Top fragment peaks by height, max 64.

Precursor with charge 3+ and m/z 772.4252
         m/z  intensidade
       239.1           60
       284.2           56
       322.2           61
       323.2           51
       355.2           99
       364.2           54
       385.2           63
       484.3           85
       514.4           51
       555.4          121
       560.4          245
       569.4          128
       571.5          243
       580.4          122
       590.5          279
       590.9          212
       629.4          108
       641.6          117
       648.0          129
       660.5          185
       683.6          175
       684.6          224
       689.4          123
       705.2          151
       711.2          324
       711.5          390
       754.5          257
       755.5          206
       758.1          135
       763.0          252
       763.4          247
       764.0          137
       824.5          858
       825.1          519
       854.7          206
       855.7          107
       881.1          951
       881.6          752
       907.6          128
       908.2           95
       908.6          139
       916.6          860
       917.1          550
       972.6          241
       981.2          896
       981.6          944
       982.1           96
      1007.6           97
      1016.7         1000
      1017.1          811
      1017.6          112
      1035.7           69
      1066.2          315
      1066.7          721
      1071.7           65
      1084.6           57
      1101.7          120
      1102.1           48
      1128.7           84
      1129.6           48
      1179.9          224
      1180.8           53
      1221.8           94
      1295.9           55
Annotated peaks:
824.5,y15^2
881.1,y16^2
916.6,y17^2
981.2,y18^2
1016.7,y19^2
1066.2,y20^2
711.5,y20^3
284.2,b3
355.2,b4
484.3,b5
555.4,b6
1035.7,b20^2
514.4,y5-NH3
1084.6,y10-NH3
907.6,y17-H2O^2
1007.6,y19-H2O^2
660.5,y6 or y12^2
1101.7,y21^2 or y10
Top candidate: LAVAEALTNLFAADVRELGDVK
How sure: strong
PTMs: none; Molecular formula: C103H171N27O33; Calculated mass: 2314.2533 Da; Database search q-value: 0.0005; Source protein: Phosphoribosylformylglycinamidine synthase (purL, A0A1E7YRE4); Protein's organism: Acidithiobacillus caldus

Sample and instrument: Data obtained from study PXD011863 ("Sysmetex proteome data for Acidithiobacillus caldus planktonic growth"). Material from Acidithiobacillus caldus was analysed. Sample conditions: material: planktonic cells. The protease here was trypsin. Run on LTQ Orbitrap Elite. Expect fragment mass errors of up to 0.5 m/z.